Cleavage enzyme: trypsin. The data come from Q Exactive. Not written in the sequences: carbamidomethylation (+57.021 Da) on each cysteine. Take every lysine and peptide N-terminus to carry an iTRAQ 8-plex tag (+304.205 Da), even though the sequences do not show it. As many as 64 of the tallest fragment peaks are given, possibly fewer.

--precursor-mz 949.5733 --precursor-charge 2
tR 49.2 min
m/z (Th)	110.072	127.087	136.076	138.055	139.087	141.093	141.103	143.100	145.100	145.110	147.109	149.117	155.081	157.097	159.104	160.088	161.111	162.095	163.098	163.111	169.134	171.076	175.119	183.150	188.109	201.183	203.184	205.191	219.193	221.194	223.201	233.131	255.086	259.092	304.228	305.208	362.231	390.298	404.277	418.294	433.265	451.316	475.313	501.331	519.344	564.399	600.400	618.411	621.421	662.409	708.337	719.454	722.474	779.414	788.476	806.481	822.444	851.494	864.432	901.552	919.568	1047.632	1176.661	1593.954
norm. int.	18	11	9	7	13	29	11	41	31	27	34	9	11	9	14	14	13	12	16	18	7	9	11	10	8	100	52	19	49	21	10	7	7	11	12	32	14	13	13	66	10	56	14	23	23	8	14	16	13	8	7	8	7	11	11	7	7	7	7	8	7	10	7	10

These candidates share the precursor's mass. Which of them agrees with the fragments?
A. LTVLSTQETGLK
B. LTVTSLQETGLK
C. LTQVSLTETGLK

Choose B, LTVTSLQETGLK.

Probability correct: 0.99
Annotation: 451.32 -> y(1); 564.40 -> y(2); 621.42 -> y(3); 722.47 -> y(4); 851.49 -> y(5); 418.29 -> b(1); 519.34 -> b(2); 618.41 -> b(3); 719.45 -> b(4); 806.48 -> b(5); 919.57 -> b(6); 1047.63 -> b(7); 1176.66 -> b(8); 501.33 -> b(2)-H2O; 600.40 -> b(3)-H2O; 788.48 -> b(5)-H2O; 901.55 -> b(6)-H2O; 390.30 -> a(1); 305.21 -> intact tag